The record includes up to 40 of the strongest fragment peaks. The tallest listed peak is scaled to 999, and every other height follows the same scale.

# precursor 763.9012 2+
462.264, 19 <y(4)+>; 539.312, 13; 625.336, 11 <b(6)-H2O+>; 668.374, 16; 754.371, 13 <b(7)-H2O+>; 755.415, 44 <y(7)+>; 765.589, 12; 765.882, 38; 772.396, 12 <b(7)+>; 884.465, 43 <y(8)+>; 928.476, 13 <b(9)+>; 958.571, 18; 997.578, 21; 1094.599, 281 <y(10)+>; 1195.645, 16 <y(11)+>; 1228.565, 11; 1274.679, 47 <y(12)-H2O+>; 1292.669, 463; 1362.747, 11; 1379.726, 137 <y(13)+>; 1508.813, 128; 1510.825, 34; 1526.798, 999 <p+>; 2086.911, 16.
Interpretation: FSPTPLEGVHSSLR (confidence 99%)
PTMs: none | Chemical formula: C68H107N19O21 | Precursor error: -0.7 ppm | Matched intensity: 68% | Backbone bonds with an ion: 7 of 13 | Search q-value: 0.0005 | Observed mass: 1525.788 Da | Order not fixed by the main ion series: S2-P3, P5-L6, G8-V9, S11-R14

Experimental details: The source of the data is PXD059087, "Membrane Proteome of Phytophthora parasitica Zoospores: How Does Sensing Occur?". The specimen is from Phytophthora nicotianae. Enzyme used for proteolysis: trypsin. Acquisition was done on timsTOF Pro.